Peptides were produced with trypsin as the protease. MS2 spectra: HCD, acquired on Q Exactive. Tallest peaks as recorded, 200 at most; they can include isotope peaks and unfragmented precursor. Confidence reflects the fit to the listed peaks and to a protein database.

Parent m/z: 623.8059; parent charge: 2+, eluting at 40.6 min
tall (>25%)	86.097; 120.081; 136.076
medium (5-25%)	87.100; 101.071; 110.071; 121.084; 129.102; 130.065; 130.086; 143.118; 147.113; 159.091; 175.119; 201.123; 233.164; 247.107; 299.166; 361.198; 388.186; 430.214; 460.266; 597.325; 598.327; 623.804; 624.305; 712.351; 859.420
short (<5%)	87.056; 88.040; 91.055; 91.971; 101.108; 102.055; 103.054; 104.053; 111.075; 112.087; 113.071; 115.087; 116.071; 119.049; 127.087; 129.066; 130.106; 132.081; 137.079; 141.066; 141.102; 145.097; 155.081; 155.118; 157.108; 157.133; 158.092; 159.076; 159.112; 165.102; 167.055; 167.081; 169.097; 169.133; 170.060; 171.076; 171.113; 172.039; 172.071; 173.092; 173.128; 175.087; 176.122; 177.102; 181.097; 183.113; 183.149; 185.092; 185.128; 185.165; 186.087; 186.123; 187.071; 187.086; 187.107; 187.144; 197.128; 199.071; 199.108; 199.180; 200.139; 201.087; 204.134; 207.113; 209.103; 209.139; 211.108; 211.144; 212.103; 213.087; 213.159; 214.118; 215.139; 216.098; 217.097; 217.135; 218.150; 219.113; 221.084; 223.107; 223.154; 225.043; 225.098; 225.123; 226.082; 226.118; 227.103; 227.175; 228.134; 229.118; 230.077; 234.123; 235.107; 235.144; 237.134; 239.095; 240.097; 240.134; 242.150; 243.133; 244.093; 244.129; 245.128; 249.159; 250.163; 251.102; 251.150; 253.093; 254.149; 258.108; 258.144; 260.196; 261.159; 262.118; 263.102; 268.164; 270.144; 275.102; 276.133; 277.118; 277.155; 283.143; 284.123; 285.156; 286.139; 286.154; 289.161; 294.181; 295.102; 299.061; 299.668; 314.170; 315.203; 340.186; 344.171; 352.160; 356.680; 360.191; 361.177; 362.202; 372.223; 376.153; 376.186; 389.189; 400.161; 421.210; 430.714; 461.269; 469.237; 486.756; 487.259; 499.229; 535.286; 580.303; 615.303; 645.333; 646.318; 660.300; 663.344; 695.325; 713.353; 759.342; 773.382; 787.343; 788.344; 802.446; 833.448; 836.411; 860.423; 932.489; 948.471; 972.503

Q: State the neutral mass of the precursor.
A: Neutral mass = 2 × (m/z − 1.00728) = 1245.597 Da.

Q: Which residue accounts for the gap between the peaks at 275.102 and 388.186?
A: The spacing of 113.084 matches leucine or isoleucine (L/I), whose residue mass is 113.084.

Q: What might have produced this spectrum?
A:
- [-17.0265]-QYLFDHVWR: 99%

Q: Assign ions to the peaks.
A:
  86.097 immonium L/I
  87.100 immonium L/I+i
  88.040 immonium D
  101.071 immonium Q
  110.071 immonium H
  111.075 immonium H+i
  112.087 immonium R-NH3
  120.081 immonium F
  121.084 immonium F+i
  136.076 immonium Y
  137.079 immonium Y+i
  157.108 y1-H2O
  158.092 y1-NH3
  159.091 immonium W
  175.119 y1
  176.122 y1+i
  209.139 HV-CO internal
  225.098 DH-CO internal
  233.164 LF-CO internal
  235.107 FD-CO internal
  237.134 HV internal
  247.107 a2
  249.159 YL-CO internal
  250.163 YL-CO internal+i
  253.093 DH internal
  261.159 LF internal
  263.102 FD internal
  275.102 b2
  277.155 YL internal
  286.154 VW internal
  299.166 y4²⁺
  299.668 y4²⁺+i
  344.171 y2-NH3
  352.160 DHV internal
  356.680 y5²⁺
  360.191 a3
  361.198 y2
  362.202 y2+i
  376.186 LFD internal
  388.186 b3
  389.189 b3+i
  400.161 FDH internal
  421.210 y6-H2O²⁺
  430.214 y6²⁺
  430.714 y6²⁺+i
  460.266 y3
  461.269 y3+i
  486.756 y7²⁺
  487.259 y7²⁺+i
  499.229 FDHV internal
  580.303 y4-NH3
  597.325 y4
  598.327 y4+i
  623.804 precursor²⁺
  624.305 precursor²⁺+i
  695.325 y5-NH3
  712.351 y5
  713.353 y5+i
  759.342 a6
  787.343 b6
  788.344 b6+i
  859.420 y6
  860.423 y6+i
  972.503 y7

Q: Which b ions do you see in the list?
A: b2, b3 and b6.

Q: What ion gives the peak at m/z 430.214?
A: m/z: 430.214 | Ion: y6²⁺ | Description: the last 6 residues (FDHVWR), charge 2+

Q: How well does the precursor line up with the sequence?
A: The theoretical m/z is 623.8038, which gives an error of +3.3 ppm.

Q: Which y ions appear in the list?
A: y1, y2, y3, y4, y5, y6 and y7.